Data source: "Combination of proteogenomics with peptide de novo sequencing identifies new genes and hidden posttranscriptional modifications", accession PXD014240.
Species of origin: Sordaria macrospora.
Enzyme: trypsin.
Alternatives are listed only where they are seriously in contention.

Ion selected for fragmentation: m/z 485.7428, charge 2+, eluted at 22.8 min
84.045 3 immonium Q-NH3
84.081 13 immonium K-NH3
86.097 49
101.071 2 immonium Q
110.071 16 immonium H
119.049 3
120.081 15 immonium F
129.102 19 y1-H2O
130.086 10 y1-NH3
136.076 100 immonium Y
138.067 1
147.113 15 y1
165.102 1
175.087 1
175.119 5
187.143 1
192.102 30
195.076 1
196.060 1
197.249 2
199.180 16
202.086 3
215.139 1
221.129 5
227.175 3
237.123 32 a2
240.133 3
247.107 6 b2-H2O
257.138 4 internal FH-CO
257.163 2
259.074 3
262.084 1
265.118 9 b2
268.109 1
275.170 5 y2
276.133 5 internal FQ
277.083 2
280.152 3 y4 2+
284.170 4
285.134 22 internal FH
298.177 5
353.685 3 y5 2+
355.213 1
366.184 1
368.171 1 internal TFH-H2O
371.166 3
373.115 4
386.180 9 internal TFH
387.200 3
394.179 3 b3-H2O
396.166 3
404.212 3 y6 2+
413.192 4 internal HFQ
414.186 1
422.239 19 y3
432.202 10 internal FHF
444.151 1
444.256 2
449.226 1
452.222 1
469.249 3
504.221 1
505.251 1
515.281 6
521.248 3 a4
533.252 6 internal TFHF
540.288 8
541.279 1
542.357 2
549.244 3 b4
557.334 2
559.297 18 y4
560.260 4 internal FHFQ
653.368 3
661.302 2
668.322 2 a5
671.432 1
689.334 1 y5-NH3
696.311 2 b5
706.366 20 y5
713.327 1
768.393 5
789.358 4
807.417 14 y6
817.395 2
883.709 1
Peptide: YTFHFQK
Conf.: very strong, 99%
PTMs: none; Chemical formula: C48H63N11O11; Error: +0.2 ppm; Bond coverage: 6 of 6; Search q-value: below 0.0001; Residues the ladder does not order: none
Probable co-eluting peptide: LLEM[+15.9949]NADLANAHK/3 at m/z 485.91, with 227.175 b2 | 284.170 y2 | 469.249 y4 | 540.288 y5 | 653.368 y6 | 768.393 y7